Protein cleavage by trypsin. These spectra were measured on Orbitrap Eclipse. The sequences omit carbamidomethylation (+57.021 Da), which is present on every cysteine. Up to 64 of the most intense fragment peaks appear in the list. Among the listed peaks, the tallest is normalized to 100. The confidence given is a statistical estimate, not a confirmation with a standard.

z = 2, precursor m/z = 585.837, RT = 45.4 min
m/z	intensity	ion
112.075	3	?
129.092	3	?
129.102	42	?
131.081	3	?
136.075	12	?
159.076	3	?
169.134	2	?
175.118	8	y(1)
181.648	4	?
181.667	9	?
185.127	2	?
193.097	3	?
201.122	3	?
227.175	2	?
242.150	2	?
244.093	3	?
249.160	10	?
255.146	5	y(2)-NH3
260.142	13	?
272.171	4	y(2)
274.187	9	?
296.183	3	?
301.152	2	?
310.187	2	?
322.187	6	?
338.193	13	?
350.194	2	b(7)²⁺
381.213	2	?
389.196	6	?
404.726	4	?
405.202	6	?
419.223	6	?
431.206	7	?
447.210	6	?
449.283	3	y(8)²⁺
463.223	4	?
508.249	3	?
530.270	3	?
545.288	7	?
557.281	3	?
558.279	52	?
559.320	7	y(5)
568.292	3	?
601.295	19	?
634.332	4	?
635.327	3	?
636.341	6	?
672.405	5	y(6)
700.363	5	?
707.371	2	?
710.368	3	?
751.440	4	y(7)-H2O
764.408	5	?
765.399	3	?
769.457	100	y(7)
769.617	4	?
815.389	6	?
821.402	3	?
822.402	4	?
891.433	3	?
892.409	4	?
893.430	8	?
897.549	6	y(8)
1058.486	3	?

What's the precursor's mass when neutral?
1169.659 Da [(m/z − 1.00728) × 2].

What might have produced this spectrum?
AAMKPISTVPR
Match confidence: secure, 99%

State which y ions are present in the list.
y1, y2, y5, y6, y7 and y8.

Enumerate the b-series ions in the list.
b7.

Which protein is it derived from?
Chorismate synthase (aroC, P9WPY1), residues 312 to 322.